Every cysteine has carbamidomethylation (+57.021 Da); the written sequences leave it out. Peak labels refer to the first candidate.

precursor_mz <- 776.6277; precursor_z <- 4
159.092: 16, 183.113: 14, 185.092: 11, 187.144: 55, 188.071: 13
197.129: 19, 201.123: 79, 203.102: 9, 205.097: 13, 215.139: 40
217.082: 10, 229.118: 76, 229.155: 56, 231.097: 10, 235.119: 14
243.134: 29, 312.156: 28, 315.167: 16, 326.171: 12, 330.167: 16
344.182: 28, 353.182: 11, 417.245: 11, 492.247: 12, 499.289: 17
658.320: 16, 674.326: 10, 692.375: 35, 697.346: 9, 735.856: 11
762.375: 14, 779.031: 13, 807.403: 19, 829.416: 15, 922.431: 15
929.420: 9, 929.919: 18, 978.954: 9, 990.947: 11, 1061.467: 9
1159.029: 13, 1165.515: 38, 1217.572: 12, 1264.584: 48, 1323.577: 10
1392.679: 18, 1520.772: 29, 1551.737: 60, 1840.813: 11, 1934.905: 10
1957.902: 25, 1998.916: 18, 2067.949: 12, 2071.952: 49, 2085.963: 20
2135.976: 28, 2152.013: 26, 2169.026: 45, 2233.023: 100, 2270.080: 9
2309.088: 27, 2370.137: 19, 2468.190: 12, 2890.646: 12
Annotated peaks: y3 at 417.245 | y5 at 692.375 | y6 at 807.403 | y7 at 922.431 | y9 at 1165.515 | y10 at 1264.584 | y11 at 1392.679 | y12 at 1520.772 | y16 at 1998.916 | y17 at 2135.976 | y18 at 2233.023 | b2 at 229.118 | b3 at 330.167 | y2-H2O at 243.134 | y16-CH4SO at 1934.905 | y16-H2O++ at 990.947 | y18-CH4SO at 2169.026 | y19-CH4SO at 2270.080 | y19-NH3++ at 1159.029 | b3-H2O at 312.156 | a2 at 201.123 | TL-CO internal at 187.144 | TL-H2O internal at 197.129 | ET-CO internal at 203.102 | TL internal at 215.139 | SE internal at 217.082 | ET internal at 231.097 | PH internal at 235.119 | ETL-H2O internal at 326.171 | ETL internal at 344.182
Ranking: {"VETLEVVTPHSEM[Oxidation]DKKVENDDFQREL": "99%"}
Formula: C132H211N35O49S
Error: +0.0 ppm
Backbone bonds with an ion: 13 of 25
Source protein: Probable rRNA-processing protein EBP2 homolog (C18A3.3, Q09958)
Taxon: Caenorhabditis elegans

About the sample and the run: Source organism: Caenorhabditis elegans. Conditions of this sample: strain: syp-4::ha(ie29); gfp::cosa-1(meIs8); genotype: HA-tagged SYP-4, GFP-tagged COSA-1; material: meiotic nuclei from germline; time: young adult (48 hours after L1); medium: peptone-enriched nematode growth medium with E. coli OP50; treatment: bait: anti-HA antibody (SYP-4::HA); extract: anti-HA immunoprecipitation, in-gel digestion. Digestion of the proteins employed chymotrypsin.